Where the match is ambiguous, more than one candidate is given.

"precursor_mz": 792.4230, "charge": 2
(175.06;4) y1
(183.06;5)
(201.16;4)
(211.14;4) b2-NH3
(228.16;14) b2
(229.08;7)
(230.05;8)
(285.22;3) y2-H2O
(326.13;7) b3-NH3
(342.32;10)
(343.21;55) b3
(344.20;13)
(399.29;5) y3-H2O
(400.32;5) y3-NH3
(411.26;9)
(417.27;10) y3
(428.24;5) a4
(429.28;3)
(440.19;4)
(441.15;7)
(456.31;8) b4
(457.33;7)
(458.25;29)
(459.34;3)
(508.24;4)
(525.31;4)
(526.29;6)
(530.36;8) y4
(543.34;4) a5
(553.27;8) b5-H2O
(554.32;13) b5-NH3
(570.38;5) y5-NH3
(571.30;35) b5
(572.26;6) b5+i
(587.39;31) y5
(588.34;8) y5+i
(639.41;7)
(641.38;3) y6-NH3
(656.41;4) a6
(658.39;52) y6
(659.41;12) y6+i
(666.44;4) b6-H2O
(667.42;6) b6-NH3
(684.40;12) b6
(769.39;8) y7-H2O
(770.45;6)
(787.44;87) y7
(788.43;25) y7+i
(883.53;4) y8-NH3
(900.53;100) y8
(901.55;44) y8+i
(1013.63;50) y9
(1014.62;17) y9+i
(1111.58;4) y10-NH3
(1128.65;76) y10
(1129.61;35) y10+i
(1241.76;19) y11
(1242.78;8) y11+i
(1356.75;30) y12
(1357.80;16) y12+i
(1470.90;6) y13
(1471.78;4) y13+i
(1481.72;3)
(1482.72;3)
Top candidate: INDLDIIEAGLNQR
Certainty: 99%
Other contenders: nothing close
Theoretical neutral mass: 1582.8315 Da
Mass error: -0.0 ppm
Share of listed intensity explained: 86%
Bonds covered: 12 of 13

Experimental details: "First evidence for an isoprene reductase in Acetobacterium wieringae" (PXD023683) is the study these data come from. The sample: organism: enrichment culture (Acetobacterium wieringae and Comamonas sp.); material: cells; medium: H2/bicarbonate minimal medium; treatment: no isoprene; time: 10 days. Protease used: trypsin. Instrument used: Orbitrap Fusion Lumos. Fragmentation used: HCD. The fragment scans are low resolution (about ±0.5 m/z).